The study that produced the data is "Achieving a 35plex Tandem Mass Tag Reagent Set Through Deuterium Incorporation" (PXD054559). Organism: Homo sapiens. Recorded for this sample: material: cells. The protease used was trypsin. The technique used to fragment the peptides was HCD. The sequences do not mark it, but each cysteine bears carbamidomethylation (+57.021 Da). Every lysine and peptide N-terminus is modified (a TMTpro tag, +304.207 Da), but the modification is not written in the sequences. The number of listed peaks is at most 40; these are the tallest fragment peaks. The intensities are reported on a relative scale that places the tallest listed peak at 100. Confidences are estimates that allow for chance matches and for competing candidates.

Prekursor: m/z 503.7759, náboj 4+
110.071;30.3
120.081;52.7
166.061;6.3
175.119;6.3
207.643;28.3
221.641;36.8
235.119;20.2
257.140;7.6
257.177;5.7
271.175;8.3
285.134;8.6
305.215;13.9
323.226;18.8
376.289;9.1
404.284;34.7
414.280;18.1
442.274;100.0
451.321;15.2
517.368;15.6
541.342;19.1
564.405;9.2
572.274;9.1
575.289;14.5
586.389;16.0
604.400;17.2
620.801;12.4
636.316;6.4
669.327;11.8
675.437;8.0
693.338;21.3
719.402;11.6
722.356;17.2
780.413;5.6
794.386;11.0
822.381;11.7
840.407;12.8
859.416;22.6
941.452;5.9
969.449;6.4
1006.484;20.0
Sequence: VLSAPPHFHFGQTNR 0.99
PTMs: only the fixed ones
Formula: C86[13C]7H139N25[15N]2O23
Monoisotopic mass: 2011.0713 Da
Error: +1.6 ppm
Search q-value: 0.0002
From protein: Elongation factor 1-gamma (EEF1G, P26641)
Species: Homo sapiens
Neutral mass: 2011.074 Da
Residues the ladder does not order: G11-N14
Identified fragments: [(110.071, "immonium H"), (120.081, "immonium F"), (175.119, "y(1)"), (235.119, "int. PH"), (257.140, "int. HF-CO"), (285.134, "int. HF"), (305.215, "intact tag"), (376.289, "a(1)"), (404.284, "b(1)"), (517.368, "b(2)"), (572.274, "y(9)++"), (575.289, "y(5)"), (586.389, "b(3)-H2O"), (604.400, "b(3)"), (620.801, "y(10)++"), (669.327, "y(11)++"), (675.437, "b(4)"), (719.402, "b(10)++"), (722.356, "y(6)"), (859.416, "y(7)"), (1006.484, "y(8)")]